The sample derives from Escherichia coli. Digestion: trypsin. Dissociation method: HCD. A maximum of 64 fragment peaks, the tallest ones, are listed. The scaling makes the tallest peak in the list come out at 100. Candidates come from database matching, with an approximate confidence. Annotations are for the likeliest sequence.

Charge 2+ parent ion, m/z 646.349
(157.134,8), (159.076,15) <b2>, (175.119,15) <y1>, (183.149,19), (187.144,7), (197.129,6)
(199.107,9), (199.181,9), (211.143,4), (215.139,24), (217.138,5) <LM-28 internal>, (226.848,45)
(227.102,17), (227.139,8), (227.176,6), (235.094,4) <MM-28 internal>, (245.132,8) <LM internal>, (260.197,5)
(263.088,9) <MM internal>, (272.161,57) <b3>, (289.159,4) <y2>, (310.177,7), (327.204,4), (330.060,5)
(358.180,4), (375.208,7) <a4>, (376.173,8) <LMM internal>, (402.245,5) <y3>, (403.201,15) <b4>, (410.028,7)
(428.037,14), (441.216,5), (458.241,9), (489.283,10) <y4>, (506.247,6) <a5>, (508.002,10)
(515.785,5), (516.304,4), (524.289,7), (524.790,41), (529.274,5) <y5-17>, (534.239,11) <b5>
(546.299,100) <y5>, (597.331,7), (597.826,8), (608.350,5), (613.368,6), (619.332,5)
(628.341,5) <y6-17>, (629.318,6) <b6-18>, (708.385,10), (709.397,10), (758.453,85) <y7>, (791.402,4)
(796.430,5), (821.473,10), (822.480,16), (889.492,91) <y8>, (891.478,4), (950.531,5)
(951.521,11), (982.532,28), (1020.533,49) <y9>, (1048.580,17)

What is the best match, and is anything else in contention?
TGLMMLVGSINR - near certain

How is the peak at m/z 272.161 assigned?
The annotation at m/z 272.161 is b3, which stands for the first 3 residues (TGL), charge 1+.